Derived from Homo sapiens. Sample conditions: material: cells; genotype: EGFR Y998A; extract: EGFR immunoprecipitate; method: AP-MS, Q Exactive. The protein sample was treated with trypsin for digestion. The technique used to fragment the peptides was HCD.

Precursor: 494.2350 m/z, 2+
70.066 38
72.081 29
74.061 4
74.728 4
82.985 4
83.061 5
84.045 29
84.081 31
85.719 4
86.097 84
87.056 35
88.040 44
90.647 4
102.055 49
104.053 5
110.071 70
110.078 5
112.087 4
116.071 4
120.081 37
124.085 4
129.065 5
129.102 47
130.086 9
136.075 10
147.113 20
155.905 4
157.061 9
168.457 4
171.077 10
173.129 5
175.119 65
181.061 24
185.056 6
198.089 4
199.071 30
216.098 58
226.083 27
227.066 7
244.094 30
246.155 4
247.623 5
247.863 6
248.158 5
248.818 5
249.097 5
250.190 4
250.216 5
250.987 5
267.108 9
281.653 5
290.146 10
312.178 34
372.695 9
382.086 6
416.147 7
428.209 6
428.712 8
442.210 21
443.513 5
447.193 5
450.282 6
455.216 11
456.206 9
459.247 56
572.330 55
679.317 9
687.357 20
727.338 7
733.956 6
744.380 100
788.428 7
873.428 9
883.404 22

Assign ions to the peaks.
  175.119 y_1+
  312.178 y_2+
  459.247 y_3+
  572.330 y_4+
  687.357 y_5+
  744.380 y_6+
  372.695 y_6++
  873.428 y_7+
  244.094 b_2+
  416.147 b_4+
  428.209 y_7-H2O++
  226.083 b_2-H2O+
  227.066 b_2-NH3+
  87.056 a_1+
  216.098 a_2+
  84.045 immonium E-H2O
  86.097 immonium L/I
  88.040 immonium D
  102.055 immonium E
  110.071 immonium H
  112.087 immonium R-NH3
  120.081 immonium F

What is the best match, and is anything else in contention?
NEGDLFHR
Chance of being right: 0.99

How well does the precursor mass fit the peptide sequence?
Error -1.6 ppm vs. calculated m/z 494.2358.